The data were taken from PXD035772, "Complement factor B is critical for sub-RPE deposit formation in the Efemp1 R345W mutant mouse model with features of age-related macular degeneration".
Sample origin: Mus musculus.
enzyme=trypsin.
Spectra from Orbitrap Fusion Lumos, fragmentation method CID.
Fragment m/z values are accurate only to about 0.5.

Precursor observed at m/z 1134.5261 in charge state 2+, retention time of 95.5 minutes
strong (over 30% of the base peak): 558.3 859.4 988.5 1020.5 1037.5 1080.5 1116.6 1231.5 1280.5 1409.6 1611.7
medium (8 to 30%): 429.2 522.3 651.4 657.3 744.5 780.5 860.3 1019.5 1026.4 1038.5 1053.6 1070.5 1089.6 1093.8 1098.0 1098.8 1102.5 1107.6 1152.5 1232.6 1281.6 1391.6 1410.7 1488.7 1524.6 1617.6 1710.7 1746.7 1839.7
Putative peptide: (tmt)-AQEVSDEGADQEEEAYLR (firm, 99%)
Molecular formula: C91[13C]4H147N24[15N]O39; Intensity explained: 82%; Bond coverage: 11 of 17; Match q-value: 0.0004; Source protein: Diablo IAP-binding mitochondrial protein (Diablo, Q9JIQ3); Species: Mus musculus; Residues the ladder does not order: A1-Q2, G8-A9, Q11-E12, A15-R18
Fragment assignments:
522.3 y4
651.4 y5
780.5 y6
1037.5 y8
1152.5 y9
1280.5 y11
1409.6 y12
1524.6 y13
1611.7 y14
1710.7 y15
1839.7 y16
429.2 b2
558.3 b3
657.3 b4
744.5 b5
859.4 b6
988.5 b7
1116.6 b9
1231.5 b10
1488.7 b12
1617.6 b13
1746.7 b14
1019.5 y8-H2O
1391.6 y12-H2O
860.3 b6 iso1
1038.5 y8 iso1
1232.6 b10 iso1
1281.6 y11 iso1
1410.7 y12 iso1